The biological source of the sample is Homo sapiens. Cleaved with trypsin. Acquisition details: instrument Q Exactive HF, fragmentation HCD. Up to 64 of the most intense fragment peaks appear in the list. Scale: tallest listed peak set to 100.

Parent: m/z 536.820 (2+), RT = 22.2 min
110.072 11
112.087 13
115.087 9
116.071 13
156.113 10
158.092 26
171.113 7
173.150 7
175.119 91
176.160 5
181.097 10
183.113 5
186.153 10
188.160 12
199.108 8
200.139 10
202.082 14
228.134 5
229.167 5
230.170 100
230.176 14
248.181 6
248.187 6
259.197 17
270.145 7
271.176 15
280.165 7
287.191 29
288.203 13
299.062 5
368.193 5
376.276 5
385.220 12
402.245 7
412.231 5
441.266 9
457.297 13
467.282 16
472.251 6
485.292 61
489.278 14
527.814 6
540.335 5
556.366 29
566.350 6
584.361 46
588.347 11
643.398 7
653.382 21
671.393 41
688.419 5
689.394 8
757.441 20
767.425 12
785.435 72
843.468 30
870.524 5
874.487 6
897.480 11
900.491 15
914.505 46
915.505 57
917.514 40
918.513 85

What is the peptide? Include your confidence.
  (+229.16)-GPTVSNIR (secure, 99%)

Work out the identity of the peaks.
intact tag	230.170
y1	175.119
b6	785.435
b3	485.292
b4	584.361
b5	671.393
a4	556.366
b1	287.191
y1-17	158.092
b5-18	653.382
a6	757.441
a1	259.197
b3-18	467.282
y2-17	271.176
internal SN	202.082
y4	489.278
y2	288.203
immonium R-17	112.087
a3	457.297
y3-17	385.220
b6-18	767.425
y5	588.347
internal NI-28	200.139
internal PT-18	181.097
internal PT	199.108
y6	689.394
internal PT-28	171.113
y3	402.245
a5	643.398
prec-18^2	527.814
y4-17	472.251
b4-18	566.350
internal NI	228.134

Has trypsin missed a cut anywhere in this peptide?
Missed sites: 0.

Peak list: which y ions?
y1, y2, y3, y4, y5 and y6.